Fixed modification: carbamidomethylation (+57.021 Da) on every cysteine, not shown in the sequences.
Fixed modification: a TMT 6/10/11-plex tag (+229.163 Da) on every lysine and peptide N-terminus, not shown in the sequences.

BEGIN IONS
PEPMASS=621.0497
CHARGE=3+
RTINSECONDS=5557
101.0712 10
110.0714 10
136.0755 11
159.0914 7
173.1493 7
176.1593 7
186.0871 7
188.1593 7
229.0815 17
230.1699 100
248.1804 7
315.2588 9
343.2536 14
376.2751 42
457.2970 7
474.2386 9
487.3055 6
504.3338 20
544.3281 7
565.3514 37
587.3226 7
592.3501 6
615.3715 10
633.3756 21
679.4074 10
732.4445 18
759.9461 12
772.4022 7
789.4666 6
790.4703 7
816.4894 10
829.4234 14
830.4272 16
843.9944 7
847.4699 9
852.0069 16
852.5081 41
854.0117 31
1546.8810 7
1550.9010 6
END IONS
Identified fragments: 376.2751: y1 +K, 504.3338: y2 +Q, 633.3756: y3 +E, 732.4445: y4 +V, 847.4699: y5 +D, 759.9461: y9++, 343.2536: b1 +L, 457.2970: b2 +N, 544.3281: b3 +S, 565.3514: b6++ +IKD, 679.4074: b8++ +VE, 487.3055: y2-NH3, 315.2588: a1, 615.3715: parent-NH3+++, 101.0712: Imm-Q, 230.1699: tag ion
Match: LNSIKDVEQK
How sure: confident
Other possibilities: nothing close
PTMs: only the fixed ones
Molecular formula: C74[13C]12H148N17[15N]3O24
Theoretical neutral mass: 1860.1289 Da
Error: -0.9 ppm
Protein's organism: Mus musculus

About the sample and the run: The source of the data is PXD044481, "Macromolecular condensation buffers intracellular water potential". In terms of species, the sample is from Mus musculus. Conditions of this sample: material: primary lung fibroblasts; tmt channels: control, hypoosmotic, hyperosmotic, low temperature, high temperature (duplicates) mixed in one run. The enzyme used for digestion was trypsin. The instrument was Q Exactive, and the fragmentation method was HCD.